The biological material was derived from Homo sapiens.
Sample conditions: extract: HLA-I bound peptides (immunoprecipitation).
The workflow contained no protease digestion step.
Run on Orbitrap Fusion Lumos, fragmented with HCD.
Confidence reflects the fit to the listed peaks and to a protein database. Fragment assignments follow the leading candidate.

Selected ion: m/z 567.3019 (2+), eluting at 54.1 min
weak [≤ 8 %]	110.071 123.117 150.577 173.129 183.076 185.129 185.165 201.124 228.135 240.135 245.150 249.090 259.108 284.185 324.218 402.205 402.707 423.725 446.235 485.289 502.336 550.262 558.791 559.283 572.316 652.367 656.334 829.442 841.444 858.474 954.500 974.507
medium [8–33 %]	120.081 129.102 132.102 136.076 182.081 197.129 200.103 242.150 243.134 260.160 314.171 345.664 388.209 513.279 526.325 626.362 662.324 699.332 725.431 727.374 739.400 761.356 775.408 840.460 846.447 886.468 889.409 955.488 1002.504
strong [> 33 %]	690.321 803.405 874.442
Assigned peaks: [(120.081, "Imm-F"), (132.102, "y1+"), (185.129, "int IA"), (200.103, "int AQ"), (242.150, "y2-H2O+"), (243.134, "y2-NH3+"), (259.108, "b2-NH3+"), (260.160, "y2+"), (314.171, "y3-NH3+"), (345.664, "b5++"), (402.205, "b6++"), (558.791, "p-NH3++"), (662.324, "a5+"), (690.321, "b5+"), (775.408, "a6+"), (803.405, "b6+"), (840.460, "y7-H2O+"), (841.444, "y7-NH3+"), (846.447, "a7+"), (858.474, "y7+"), (874.442, "b7+"), (974.507, "a8+"), (1002.504, "b8+")]
Possible sequences:
#1 FQREEIAQL - very high, 99%
Calculated mass: 1132.5877 Da; Explained intensity: 59%; Species: Homo sapiens; Order taken from the database: F1-Q2, R3-E5